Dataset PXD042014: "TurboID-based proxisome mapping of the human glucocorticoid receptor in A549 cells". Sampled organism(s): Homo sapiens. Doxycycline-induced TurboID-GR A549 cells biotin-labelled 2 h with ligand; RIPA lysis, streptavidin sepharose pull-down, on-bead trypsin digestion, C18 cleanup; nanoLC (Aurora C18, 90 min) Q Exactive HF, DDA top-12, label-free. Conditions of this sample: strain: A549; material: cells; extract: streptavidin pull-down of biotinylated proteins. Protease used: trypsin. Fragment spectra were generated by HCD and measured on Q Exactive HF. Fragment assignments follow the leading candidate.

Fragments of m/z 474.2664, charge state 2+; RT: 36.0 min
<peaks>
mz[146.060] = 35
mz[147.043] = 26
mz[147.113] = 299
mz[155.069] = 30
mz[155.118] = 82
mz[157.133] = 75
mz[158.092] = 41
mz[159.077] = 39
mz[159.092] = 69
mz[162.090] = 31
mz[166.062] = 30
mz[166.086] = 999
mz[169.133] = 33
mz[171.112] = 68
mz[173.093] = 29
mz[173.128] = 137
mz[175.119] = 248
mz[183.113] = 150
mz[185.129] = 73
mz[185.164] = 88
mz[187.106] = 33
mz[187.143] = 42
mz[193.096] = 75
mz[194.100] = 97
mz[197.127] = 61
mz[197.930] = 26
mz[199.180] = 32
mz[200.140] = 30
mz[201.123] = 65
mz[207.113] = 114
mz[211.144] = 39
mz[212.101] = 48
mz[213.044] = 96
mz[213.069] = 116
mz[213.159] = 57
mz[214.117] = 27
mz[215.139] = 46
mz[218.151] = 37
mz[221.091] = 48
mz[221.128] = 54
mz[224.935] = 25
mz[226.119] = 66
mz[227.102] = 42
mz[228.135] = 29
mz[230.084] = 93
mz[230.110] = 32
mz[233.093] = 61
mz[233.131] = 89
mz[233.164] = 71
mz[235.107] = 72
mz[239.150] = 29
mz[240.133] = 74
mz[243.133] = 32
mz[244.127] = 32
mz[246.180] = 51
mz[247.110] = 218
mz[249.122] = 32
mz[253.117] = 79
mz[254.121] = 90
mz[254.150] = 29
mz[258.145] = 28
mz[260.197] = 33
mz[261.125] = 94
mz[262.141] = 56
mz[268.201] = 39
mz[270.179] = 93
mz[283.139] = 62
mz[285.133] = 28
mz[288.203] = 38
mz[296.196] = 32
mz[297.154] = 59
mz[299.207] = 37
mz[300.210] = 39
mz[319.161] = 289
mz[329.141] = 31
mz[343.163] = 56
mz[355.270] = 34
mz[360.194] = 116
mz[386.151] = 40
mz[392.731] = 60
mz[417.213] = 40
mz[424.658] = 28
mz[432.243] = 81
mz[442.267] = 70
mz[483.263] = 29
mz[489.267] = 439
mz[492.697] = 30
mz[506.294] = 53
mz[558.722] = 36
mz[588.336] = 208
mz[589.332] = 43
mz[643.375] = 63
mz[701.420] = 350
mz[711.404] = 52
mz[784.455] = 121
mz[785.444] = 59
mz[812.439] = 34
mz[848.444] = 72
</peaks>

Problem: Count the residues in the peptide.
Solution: Residues: 9.

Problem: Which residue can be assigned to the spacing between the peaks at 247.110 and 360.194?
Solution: The residue mass of leucine or isoleucine (L/I) is 113.084, which matches the gap of 113.084.

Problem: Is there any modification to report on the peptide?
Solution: Yes, the peptide is modified: oxidation on M2.

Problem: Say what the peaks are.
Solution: 147.11 y1, 183.11 b2-CH4SO, 228.14 int GIG, 244.13 y2-H2O, 247.11 b2, 262.14 y2, 270.18 int LVG, 296.20 b3-CH4SO, 319.16 y3, 343.16 int GIGD, 360.19 b3, 417.21 int M[+15.9949]LVG, 432.24 y4, 442.27 precursor-CH4SO²⁺, 489.27 y5, 588.34 y6, 701.42 y7, 784.46 y8-CH4SO, 848.44 y8

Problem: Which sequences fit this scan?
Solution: VM[+15.9949]LVGIGDK
ID confidence: 0.99